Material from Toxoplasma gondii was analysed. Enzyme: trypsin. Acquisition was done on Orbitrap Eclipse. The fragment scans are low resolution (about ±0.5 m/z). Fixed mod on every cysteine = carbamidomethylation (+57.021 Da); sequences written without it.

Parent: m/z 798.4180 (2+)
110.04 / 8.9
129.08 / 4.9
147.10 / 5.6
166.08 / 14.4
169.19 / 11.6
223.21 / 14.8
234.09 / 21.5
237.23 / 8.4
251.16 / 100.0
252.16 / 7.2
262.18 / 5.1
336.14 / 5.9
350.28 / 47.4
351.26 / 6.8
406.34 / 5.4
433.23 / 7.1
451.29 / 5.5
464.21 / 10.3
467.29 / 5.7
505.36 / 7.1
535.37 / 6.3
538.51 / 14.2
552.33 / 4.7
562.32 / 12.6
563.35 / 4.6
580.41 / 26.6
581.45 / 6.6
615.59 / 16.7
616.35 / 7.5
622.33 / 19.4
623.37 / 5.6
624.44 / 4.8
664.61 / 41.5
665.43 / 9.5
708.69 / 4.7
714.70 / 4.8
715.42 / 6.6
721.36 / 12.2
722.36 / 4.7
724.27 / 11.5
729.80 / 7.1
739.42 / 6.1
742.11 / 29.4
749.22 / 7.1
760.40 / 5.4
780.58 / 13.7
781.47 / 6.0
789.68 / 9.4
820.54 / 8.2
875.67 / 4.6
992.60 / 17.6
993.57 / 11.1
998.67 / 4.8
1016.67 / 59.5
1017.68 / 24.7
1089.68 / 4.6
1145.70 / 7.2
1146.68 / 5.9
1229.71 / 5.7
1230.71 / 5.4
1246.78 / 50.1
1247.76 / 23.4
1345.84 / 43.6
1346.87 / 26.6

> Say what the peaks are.
mz,ion
110.04,imm. H
129.08,y1-18
147.10,y1
223.21,a2
251.16,b2
262.18,y2
350.28,b3
351.26,b3 isotope
433.23,b4-18
451.29,b4
464.21,y4
535.37,y5
552.33,a5
562.32,b5-18
580.41,b5
581.45,b5 isotope
622.33,y6
623.37,y6 isotope
664.61,y13-18^2
721.36,y7
722.36,y7 isotope
742.11,y14^2
789.68,p-18^2
820.54,y8
875.67,b8
998.67,y10-18
1016.67,y10
1017.68,y10 isotope
1145.70,y11
1146.68,y11 isotope
1229.71,y12-17
1230.71,y12-17 isotope
1246.78,y12
1247.76,y12 isotope
1345.84,y13
1346.87,y13 isotope

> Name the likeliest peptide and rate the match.
1) LHVTEPVVVSASDDK [almost certain]

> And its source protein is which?
Pre-mRNA-processing factor 19 (TGME49_320210, A0A125YIX7), residues 262 to 276.